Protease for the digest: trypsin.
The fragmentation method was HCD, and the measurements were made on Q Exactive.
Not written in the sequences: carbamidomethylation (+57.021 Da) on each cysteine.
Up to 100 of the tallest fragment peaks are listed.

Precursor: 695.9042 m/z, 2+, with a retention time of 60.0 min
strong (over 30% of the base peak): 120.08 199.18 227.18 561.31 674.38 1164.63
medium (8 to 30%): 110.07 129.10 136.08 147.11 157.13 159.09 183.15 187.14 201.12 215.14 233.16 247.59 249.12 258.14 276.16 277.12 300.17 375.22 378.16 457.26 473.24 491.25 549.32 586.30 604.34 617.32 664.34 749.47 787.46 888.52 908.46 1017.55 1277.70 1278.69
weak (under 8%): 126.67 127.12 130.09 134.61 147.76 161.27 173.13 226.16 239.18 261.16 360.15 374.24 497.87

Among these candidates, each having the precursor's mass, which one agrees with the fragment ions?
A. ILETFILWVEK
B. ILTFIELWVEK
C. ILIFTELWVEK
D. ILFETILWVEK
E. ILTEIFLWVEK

D
A count of matched b and y ions gives 11 for A, 8 for B, 8 for C, 13 for D and 9 for E.

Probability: 0.99
Explained peaks: 120.08 (Imm-F), 129.10 (y1-H2O), 130.09 (y1-NH3), 147.11 (y1), 159.09 (Imm-W), 187.14 (int(TI-CO)), 199.18 (a2), 215.14 (int(TI)), 227.18 (b2), 233.16 (int(LF-CO)), 249.12 (int(FE-CO)), 258.14 (y2-H2O), 261.16 (int(LF)), 276.16 (y2), 277.12 (int(FE)), 300.17 (int(LW)), 360.15 (int(FET-H2O)), 374.24 (b3), 375.22 (y3), 378.16 (int(FET)), 457.26 (int(ETIL)), 491.25 (int(LFET)), 561.31 (y4), 604.34 (b5), 674.38 (y5), 787.46 (y6), 888.52 (y7), 1017.55 (y8), 1164.63 (y9), 1277.70 (y10)